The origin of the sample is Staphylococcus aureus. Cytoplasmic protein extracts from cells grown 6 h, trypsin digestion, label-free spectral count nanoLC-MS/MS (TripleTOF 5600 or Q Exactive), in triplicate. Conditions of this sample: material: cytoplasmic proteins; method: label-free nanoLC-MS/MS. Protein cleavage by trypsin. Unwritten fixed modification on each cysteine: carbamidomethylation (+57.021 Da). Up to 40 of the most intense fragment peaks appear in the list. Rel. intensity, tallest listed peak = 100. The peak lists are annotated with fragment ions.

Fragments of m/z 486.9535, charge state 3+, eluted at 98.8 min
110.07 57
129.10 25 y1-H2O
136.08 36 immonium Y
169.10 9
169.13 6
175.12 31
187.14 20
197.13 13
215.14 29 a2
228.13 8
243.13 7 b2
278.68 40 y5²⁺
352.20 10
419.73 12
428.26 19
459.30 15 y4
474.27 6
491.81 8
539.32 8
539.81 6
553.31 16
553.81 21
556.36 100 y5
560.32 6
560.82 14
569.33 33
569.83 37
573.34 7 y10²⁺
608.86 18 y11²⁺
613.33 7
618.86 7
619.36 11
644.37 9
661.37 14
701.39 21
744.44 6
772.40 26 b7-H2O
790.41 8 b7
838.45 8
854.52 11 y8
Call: ELAYKGQIPGVRK
Reliability: 99%
Calculated mass: 1457.8354 Da; Intensity explained: 43%; Bond coverage: 6 of 12; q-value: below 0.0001; Order not shown by the fragments: E1-L2, Y4-K5, G6-Q7, G10-K13
Apparently also in the isolation window: TLHPAVHGGILADR, 3+, precursor 486.28. Ions: 175.12 y1; 352.20 b3; 474.27 y4; 644.37 y6; 701.39 y7; 838.45 y8